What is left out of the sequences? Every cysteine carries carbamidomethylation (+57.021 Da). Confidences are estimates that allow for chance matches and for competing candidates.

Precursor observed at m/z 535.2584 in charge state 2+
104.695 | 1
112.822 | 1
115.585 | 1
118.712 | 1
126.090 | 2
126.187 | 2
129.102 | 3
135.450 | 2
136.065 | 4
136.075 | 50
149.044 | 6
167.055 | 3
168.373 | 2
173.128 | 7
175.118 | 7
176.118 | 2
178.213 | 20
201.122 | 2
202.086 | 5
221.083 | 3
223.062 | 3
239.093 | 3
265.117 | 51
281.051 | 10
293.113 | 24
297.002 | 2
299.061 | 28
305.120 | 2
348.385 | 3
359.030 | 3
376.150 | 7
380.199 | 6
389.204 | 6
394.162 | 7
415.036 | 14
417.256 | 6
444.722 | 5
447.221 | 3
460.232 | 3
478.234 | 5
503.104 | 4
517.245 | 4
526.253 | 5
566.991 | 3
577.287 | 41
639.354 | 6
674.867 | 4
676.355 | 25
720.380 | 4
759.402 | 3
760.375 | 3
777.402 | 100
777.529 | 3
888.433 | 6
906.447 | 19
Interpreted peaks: 136.08 Y immonium, 173.13 internal-TV-CO, 175.12 y1, 201.12 internal-TV, 265.12 a2, 293.11 b2, 376.15 b3-H2O, 380.20 y5-H2O²⁺, 389.20 y5²⁺, 394.16 b3, 417.26 y2, 444.72 y6-H2O²⁺, 526.25 precursor-H2O²⁺, 577.29 y3, 676.36 y4, 760.38 y5-NH3, 777.40 y5, 888.43 y6-H2O, 906.45 y6
Rank 1: YETVCK(gg)R (confident, 99%)
Mods: a diglycine remnant of ubiquitin on K6 | Error: +0.0 ppm | Explained intensity: 69% | Protein: E3 ubiquitin-protein ligase RNF213 (RNF213, Q63HN8) | Location: 2939-2945 | Neutral mass: 1068.502 Da

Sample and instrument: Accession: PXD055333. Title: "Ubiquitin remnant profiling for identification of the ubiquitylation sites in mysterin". The origin of the sample is Homo sapiens. Cleavage enzyme: trypsin. Acquisition: HCD on Orbitrap Fusion Lumos.